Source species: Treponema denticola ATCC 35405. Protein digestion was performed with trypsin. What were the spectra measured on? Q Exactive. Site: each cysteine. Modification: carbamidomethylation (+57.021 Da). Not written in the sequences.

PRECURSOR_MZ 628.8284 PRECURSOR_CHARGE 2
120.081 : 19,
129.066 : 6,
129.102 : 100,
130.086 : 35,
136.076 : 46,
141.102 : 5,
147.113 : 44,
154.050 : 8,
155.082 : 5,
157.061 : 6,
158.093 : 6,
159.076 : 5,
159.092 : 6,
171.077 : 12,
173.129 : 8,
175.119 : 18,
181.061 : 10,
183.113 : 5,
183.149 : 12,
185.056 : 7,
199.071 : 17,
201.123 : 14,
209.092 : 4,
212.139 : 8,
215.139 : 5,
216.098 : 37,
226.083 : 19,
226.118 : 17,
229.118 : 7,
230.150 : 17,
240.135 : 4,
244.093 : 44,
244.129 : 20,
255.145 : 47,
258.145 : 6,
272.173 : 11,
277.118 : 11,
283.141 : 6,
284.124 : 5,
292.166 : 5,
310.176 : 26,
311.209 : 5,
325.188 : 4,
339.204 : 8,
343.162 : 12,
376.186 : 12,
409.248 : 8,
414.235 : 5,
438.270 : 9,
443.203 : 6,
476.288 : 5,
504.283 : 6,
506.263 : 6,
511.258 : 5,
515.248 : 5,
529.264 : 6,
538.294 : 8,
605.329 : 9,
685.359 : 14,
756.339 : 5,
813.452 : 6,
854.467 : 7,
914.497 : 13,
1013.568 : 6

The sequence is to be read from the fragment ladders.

From precursor m/z 628.8284 and charge 2+, the neutral mass comes to 1255.642 Da.

y series from the C-terminal end, starting value H2O + H+ (19.018):
y1 147.113: +128.095 = K
y2 310.176: +163.063 = Y
y3 409.248: +99.072 = V
y4 538.294: +129.046 = E
y5 685.359: +147.065 = F
y6 813.452: +128.093 = K
y7 914.497: +101.045 = T
y8 1013.568: +99.071 = V
From the end of the y ladder to the whole peptide (MH+): 243.08 = a gap consistent with D + Q, or E + N, or G + W

b series, N-terminal residue first, counted from a proton (1.007):
b2 244.093: +243.086 = a gap consistent with D + Q, or E + N, or G + W
b3 343.162: +99.069 = V

Result: <gap 243.086>VTKFEVYK, incomplete where a mass is shown.

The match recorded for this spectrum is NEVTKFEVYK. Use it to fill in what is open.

243.086 = NE (calculated 243.086)
The peptide's calculated mass is 1255.645 Da.

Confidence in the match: 0.99
What each peak is: 120.08 = imm. F | 129.10 = y1-H2O | 130.09 = y1-NH3 | 136.08 = imm. Y | 147.11 = y1 | 216.10 = a2 | 226.08 = b2-H2O | 244.09 = b2 | 292.17 = y2-H2O | 310.18 = y2 | 343.16 = b3 | 376.19 = internal FEV | 409.25 = y3 | 476.29 = internal VTKF | 504.28 = internal KFEV | 506.26 = internal TKFE | 538.29 = y4 | 685.36 = y5 | 813.45 = y6 | 914.50 = y7 | 1013.57 = y8